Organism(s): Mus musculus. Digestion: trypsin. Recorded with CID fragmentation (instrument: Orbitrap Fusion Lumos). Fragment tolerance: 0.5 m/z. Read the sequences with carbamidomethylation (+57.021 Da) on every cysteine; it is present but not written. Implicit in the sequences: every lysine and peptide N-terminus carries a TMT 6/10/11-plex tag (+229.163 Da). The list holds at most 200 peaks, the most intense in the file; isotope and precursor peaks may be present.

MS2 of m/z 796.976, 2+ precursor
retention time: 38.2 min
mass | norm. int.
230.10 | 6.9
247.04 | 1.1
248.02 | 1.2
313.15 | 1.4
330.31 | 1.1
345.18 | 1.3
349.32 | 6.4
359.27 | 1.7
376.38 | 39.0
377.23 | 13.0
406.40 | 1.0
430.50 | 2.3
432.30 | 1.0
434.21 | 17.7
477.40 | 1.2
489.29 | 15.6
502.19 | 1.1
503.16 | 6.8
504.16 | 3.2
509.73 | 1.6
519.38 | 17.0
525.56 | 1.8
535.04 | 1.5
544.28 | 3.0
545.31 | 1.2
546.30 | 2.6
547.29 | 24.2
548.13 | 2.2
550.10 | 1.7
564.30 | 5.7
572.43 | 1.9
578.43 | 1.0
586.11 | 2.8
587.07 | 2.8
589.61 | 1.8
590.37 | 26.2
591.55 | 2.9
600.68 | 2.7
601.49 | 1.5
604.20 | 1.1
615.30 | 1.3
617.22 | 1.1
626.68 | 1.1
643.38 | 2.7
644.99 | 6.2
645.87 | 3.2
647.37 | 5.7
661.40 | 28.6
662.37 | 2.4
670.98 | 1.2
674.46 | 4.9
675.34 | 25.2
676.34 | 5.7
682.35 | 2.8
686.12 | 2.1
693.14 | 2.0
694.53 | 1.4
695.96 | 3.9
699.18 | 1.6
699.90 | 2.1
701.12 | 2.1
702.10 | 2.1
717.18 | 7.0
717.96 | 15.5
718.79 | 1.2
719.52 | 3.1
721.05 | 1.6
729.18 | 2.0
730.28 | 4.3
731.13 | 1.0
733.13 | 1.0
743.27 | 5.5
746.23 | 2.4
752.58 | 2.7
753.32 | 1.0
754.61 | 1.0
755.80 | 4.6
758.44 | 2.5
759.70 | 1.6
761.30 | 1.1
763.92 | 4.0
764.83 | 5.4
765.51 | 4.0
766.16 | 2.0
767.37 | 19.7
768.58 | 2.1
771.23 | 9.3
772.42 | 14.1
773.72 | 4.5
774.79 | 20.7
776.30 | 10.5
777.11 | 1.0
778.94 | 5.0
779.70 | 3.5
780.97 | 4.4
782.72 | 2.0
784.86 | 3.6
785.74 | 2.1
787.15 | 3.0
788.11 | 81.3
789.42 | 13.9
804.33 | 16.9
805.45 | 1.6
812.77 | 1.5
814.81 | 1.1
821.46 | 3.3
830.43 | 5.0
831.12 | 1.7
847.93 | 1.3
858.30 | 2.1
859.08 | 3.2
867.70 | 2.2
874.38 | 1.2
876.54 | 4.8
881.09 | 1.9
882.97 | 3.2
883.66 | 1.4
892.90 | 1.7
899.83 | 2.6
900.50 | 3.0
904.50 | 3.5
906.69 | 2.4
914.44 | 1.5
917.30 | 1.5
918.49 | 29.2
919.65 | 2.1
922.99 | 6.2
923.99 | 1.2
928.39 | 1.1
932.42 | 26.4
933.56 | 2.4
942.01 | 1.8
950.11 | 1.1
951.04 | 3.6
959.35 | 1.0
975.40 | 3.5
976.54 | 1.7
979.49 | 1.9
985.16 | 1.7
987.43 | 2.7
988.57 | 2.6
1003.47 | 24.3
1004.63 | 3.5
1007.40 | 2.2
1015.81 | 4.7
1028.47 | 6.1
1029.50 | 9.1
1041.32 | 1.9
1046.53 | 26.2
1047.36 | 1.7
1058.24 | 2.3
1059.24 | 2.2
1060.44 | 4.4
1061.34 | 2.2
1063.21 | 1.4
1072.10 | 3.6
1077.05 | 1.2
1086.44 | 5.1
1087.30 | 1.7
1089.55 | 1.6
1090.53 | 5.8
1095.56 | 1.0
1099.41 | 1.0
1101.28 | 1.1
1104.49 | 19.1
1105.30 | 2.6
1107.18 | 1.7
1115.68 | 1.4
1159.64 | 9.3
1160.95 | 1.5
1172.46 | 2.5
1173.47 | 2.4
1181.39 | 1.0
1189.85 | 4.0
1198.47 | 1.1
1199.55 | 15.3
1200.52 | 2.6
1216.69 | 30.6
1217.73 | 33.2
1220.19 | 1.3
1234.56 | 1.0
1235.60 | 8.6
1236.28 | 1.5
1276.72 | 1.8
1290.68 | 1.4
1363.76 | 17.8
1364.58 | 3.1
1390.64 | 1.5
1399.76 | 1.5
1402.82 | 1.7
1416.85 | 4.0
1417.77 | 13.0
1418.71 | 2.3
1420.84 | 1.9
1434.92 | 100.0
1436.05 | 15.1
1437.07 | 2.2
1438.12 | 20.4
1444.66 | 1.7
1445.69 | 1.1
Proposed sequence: FGLQEQATLK
Confidence: 0.99
Chemical formula: C67[13C]8H123N15[15N]2O20; Monoisotopic mass: 1591.9339 Da; Backbone bonds with an ion: 9 of 9; Protein match: Cholesterol 24-hydroxylase (Cyp46a1, Q9WVK8); Protein positions: 468-477; Protein's organism: Mus musculus; Order taken from the database: none
Assignments: y1 = 376.38, b1 = 377.23, b2 = 434.21, y2 = 489.29, a3 = 519.38, b3 = 547.29, b3 M+1 = 548.13, y3 = 590.37, y3 M+1 = 591.55, y4-H2O = 643.38, a4 = 647.37, y4 = 661.40, y4 M+1 = 662.37, b4 = 675.34, b4 M+1 = 676.34, y5-NH3 = 772.42, prec-H2O 2+ = 788.11, y5 = 789.42, b5 = 804.33, b5 M+1 = 805.45, y6-H2O = 900.50, a6 = 904.50, y6 = 918.49, y6 M+1 = 919.65, b6 = 932.42, b6 M+1 = 933.56, b7 = 1003.47, b7 M+1 = 1004.63, y7-H2O = 1028.47, y7-NH3 = 1029.50, y7 = 1046.53, y7 M+1 = 1047.36, b8-H2O = 1086.44, b8-H2O M+1 = 1087.30, b8 = 1104.49, b8 M+1 = 1105.30, y8 = 1159.64, b9-H2O or y9-NH3 = 1199.55, y9 = 1216.69, b9 = 1217.73